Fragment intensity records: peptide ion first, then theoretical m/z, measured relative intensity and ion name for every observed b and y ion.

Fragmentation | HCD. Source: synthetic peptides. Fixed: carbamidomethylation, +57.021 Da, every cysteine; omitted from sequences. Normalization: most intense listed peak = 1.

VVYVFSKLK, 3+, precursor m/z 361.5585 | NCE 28
(147.113 0.050) [y1]
(199.144 0.130) [b2]
(260.197 0.080) [y2]
(311.700 0.040) [y5++]
(361.234 0.030) [y6++]
(362.207 0.050) [b3]
(388.292 0.080) [y3]
(442.766 0.070) [y7++]
(475.324 0.260) [y4]
(492.300 0.020) [y8++]
(622.392 1.000) [y5]
(721.461 0.540) [y6]
(884.524 0.130) [y7]

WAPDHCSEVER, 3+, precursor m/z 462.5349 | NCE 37
(175.119 0.420) [y1]
(258.124 0.070) [b2]
(304.162 0.090) [y2]
(390.171 0.020) [y6++]
(403.230 0.240) [y3]
(458.701 0.540) [y7++]
(516.214 0.140) [y8++]
(532.273 0.140) [y4]
(564.741 0.190) [y9++]
(600.259 0.080) [y10++]
(619.305 0.670) [y5]
(779.335 1.000) [y6]
(916.394 0.280) [y7]
(1031.421 0.190) [y8]
(1128.474 0.010) [y9]

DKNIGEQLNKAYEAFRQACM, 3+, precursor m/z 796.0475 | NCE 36
(150.058 0.167) [y1]
(244.129 1.000) [b2]
(310.089 0.364) [y2]
(358.172 0.788) [b3]
(381.126 0.030) [y3]
(471.256 0.258) [b4]
(509.185 0.045) [y4]
(528.278 0.045) [b5]
(606.323 0.076) [b11++]
(657.320 0.076) [b6]
(665.286 0.212) [y5]
(687.818 0.091) [y11++]
(744.840 0.045) [y12++]
(785.379 0.091) [b7]
(801.382 0.045) [y13++]
(812.354 0.273) [y6]
(861.428 0.015) [b15++]
(865.411 0.061) [y14++]
(883.391 0.515) [y7]
(898.463 0.061) [b8]
(929.932 0.015) [y15++]
(958.443 0.303) [y16++]
(1012.434 0.439) [y8]
(1014.985 0.121) [y17++]
(1039.027 0.015) [b18++]
(1072.007 0.151) [y18++]
(1175.497 0.591) [y9]
(1246.534 0.424) [y10]
(1374.629 0.030) [y11]

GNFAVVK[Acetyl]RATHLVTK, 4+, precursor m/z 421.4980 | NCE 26
(147.113 0.090) [y1]
(172.072 0.320) [b2]
(248.160 0.160) [y2]
(299.190 0.030) [y5++]
(319.140 0.060) [b3]
(347.229 0.100) [y3]
(365.893 0.030) [y9+++]
(398.915 0.380) [y10+++]
(431.938 1.000) [y11+++]
(455.617 0.410) [y12+++]
(460.313 0.100) [y4]
(463.283 0.040) [y8++]
(504.640 0.140) [y13+++]
(548.335 0.310) [y9++]
(597.372 0.050) [y5]
(597.870 0.860) [y10++]
(647.404 0.590) [y11++]
(682.922 0.310) [y12++]
(698.420 0.010) [y6]

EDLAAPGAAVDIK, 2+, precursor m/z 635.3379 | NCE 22
(245.077 0.080) [b2]
(260.197 0.020) [y2]
(358.161 0.110) [b3]
(375.224 0.020) [y3]
(385.724 0.060) [y8++]
(421.243 0.030) [y9++]
(429.198 0.120) [b4]
(500.235 0.250) [b5]
(513.303 0.030) [y11++]
(545.329 0.020) [y5]
(673.388 0.030) [y7]
(770.441 1.000) [y8]
(841.478 0.230) [y9]
(912.515 0.140) [y10]
(1025.599 0.020) [y11]

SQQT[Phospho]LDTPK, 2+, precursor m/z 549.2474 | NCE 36
(147.113 0.270) [y1]
(216.098 0.560) [b2]
(244.166 1.000) [y2]
(344.156 0.040) [b3]
(345.213 0.380) [y3]
(460.240 0.300) [y4]
(573.324 0.230) [y5]

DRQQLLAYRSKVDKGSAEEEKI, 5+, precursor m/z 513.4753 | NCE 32
(132.102 0.120) [y1]
(200.601 0.050) [b3++]
(260.197 0.210) [y2]
(264.630 0.210) [b4++]
(272.135 0.110) [b2]
(321.172 0.080) [b5++]
(369.184 0.010) [y10+++]
(389.239 0.090) [y3]
(400.194 0.220) [b3]
(402.207 0.010) [y11+++]
(411.223 0.010) [b10+++]
(413.233 0.030) [b7++]
(495.759 0.060) [y9++]
(518.282 0.050) [y4]
(525.949 0.010) [y14+++]
(528.253 1.000) [b4]
(553.272 0.030) [y10++]
(567.985 0.020) [b14+++]
(580.304 0.120) [y15+++]
(602.806 0.020) [y11++]
(603.983 0.770) [y16+++]
(639.682 0.030) [b17+++]
(641.337 0.330) [b5]
(641.678 0.520) [y17+++]
(647.325 0.060) [y5]
(679.372 0.050) [y18+++]
(680.378 0.040) [b11++]
(682.696 0.030) [b18+++]
(718.362 0.020) [y6]
(725.710 0.010) [b19+++]
(754.421 0.020) [b6]
(768.724 0.010) [b20+++]
(787.426 0.010) [b13++]
(805.394 0.020) [y7]
(862.415 0.060) [y8]
(905.471 0.030) [y16++]

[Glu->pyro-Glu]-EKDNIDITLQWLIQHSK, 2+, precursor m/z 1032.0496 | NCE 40
(147.113 0.160) [y1]
(234.145 0.320) [y2]
(240.134 0.540) [b2]
(355.161 0.850) [b3]
(371.204 1.000) [y3]
(469.204 0.770) [b4]
(499.262 0.430) [y4]
(582.288 0.440) [b5]
(612.346 0.440) [y5]
(697.315 0.380) [b6]
(725.430 0.250) [y6]
(810.399 0.070) [b7]
(911.510 0.230) [y7]
(1039.568 0.070) [y8]
(1152.652 0.120) [y9]
(1253.700 0.150) [y10]
(1366.784 0.060) [y11]
(1481.811 0.090) [y12]

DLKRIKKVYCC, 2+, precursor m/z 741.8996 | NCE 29
(179.048 0.220) [y1]
(229.118 0.020) [b2]
(339.079 0.820) [y2]
(441.798 0.030) [b7++]
(491.332 0.060) [b8++]
(502.142 0.380) [y3]
(513.314 0.110) [b4]
(572.864 0.270) [b9++]
(601.211 0.080) [y4]
(626.398 0.050) [b5]
(627.844 0.080) [y9++]
(652.879 1.000) [b10++]
(684.386 0.520) [y10++]
(729.306 0.210) [y5]
(754.493 0.280) [b6]
(857.401 0.060) [y6]
(882.588 0.280) [b7]
(970.485 0.040) [y7]
(981.657 0.360) [b8]
(1126.586 0.030) [y8]
(1144.720 0.260) [b9]
(1254.681 0.020) [y9]

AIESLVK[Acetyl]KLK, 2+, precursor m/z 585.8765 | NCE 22
(147.113 0.260) [y1]
(185.128 0.560) [b2]
(260.197 0.190) [y2]
(314.171 0.190) [b3]
(388.292 0.120) [y3]
(401.203 0.110) [b4]
(429.295 0.180) [y7++]
(456.282 0.060) [b8++]
(493.816 1.000) [y8++]
(514.287 0.100) [b5]
(550.358 0.200) [y9++]
(558.397 0.260) [y4]
(613.356 0.070) [b6]
(657.466 0.460) [y5]
(770.550 0.120) [y6]
(857.582 0.440) [y7]
(911.556 0.090) [b8]
(986.624 0.600) [y8]
(1024.640 0.260) [b9]

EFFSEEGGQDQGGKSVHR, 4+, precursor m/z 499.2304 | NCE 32
(175.119 0.280) [y1]
(249.643 0.020) [y4++]
(277.118 0.200) [b2]
(312.178 0.190) [y2]
(313.690 0.010) [y5++]
(342.201 0.040) [y6++]
(370.712 0.260) [y7++]
(390.199 0.040) [y11+++]
(409.206 0.040) [y12+++]
(411.246 0.110) [y3]
(424.187 0.080) [b3]
(434.741 0.230) [y8++]
(492.254 0.640) [y9++]
(498.278 0.350) [y4]
(511.219 0.050) [b4]
(556.284 0.180) [y10++]
(584.794 0.370) [y11++]
(613.305 1.000) [y12++]
(626.373 0.040) [y5]
(640.261 0.060) [b5]
(677.827 0.370) [y13++]
(683.395 0.110) [y6]
(740.416 0.330) [y7]
(742.348 0.070) [y14++]
(785.864 0.090) [y15++]
(868.475 0.100) [y8]
(983.502 0.090) [y9]

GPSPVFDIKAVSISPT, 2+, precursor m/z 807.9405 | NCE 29
(120.066 0.010) [y1]
(155.081 0.070) [b2]
(217.118 1.000) [y2]
(242.114 0.090) [b3]
(304.150 0.280) [y3]
(339.166 0.020) [b4]
(438.235 0.040) [b5]
(504.266 0.010) [y5]
(585.303 0.030) [b6]
(674.372 0.010) [y7]
(687.387 0.020) [y13++]
(699.885 0.010) [b14++]
(700.330 0.010) [b7]
(802.467 0.020) [y8]
(813.414 0.030) [b8]
(915.551 0.010) [y9]
(1012.546 0.020) [b10]
(1030.578 0.020) [y10]
(1111.615 0.040) [b11]
(1177.646 0.030) [y11]
(1198.647 0.030) [b12]
(1311.731 0.050) [b13]
(1373.767 0.020) [y13]
(1398.763 0.100) [b14]

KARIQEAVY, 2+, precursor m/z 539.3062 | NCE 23
(182.081 0.090) [y1]
(281.150 0.060) [y2]
(363.716 0.010) [b6++]
(399.235 0.170) [b7++]
(448.769 1.000) [b8++]
(597.383 0.020) [b5]
(726.426 0.020) [b6]
(797.463 0.090) [b7]
(896.531 0.090) [b8]
(949.510 0.010) [y8]

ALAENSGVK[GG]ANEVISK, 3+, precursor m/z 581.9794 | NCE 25
(147.113 0.040) [y1]
(185.128 0.220) [b2]
(234.145 0.080) [y2]
(256.166 0.050) [b3]
(347.229 0.050) [y3]
(380.714 0.010) [y7++]
(385.208 0.020) [b4]
(446.297 0.020) [y4]
(499.251 0.020) [b5]
(501.783 0.080) [y8++]
(575.340 0.020) [y5]
(579.828 0.020) [y10++]
(623.344 0.050) [y11++]
(643.305 0.020) [b7]
(680.365 0.130) [y12++]
(689.383 0.060) [y6]
(742.373 0.050) [b8]
(744.886 0.140) [y13++]
(760.420 0.110) [y7]
(780.405 1.000) [y14++]
(836.947 0.040) [y15++]
(1002.558 0.060) [y8]
(1101.626 0.010) [y9]
(1158.648 0.030) [y10]
(1245.680 0.010) [y11]